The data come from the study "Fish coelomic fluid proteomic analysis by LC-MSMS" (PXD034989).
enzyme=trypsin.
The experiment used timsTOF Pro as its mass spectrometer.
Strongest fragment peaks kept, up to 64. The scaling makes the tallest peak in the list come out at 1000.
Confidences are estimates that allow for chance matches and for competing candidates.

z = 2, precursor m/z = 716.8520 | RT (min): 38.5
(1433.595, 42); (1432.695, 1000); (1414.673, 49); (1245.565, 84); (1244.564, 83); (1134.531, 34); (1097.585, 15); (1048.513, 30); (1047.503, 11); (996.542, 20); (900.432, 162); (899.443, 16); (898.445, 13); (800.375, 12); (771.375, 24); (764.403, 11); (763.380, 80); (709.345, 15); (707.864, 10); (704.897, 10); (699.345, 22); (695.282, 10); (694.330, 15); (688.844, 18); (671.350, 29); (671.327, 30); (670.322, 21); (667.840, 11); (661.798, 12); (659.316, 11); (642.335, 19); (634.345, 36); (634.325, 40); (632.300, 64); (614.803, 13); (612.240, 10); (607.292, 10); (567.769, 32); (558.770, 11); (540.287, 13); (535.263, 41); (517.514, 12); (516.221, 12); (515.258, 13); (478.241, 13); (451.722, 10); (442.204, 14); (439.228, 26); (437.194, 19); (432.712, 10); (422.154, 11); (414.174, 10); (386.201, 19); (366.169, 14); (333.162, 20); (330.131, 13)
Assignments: 535.263 (y4), 634.325 (y5), 763.380 (y6), 900.432 (y7), 1047.503 (y8), 1134.531 (y9), 567.769 (y9²⁺), 386.201 (b4), 670.322 (b6), 898.445 (b8), 442.204 (y7-NH3²⁺), 558.770 (y9-H2O²⁺), 1244.564 (y10-H2O), 1245.565 (y10-NH3), 515.258 (b5-H2O), 642.335 (a6), 1432.695 (precursor), 414.174 (internal FHE)
Suggested sequence: GLQSFHEVSC(+57.02)LR
Chance of being right: 0.99
Elemental formula: C61H97N19O19S; Calculated monoisotopic mass: 1431.6929 Da; Precursor mass error: -2.4 ppm; Cleavages seen: 6 of 11; Measured neutral mass: 1431.689 Da; Residues the ladder does not order: G1-Q3, S9-R12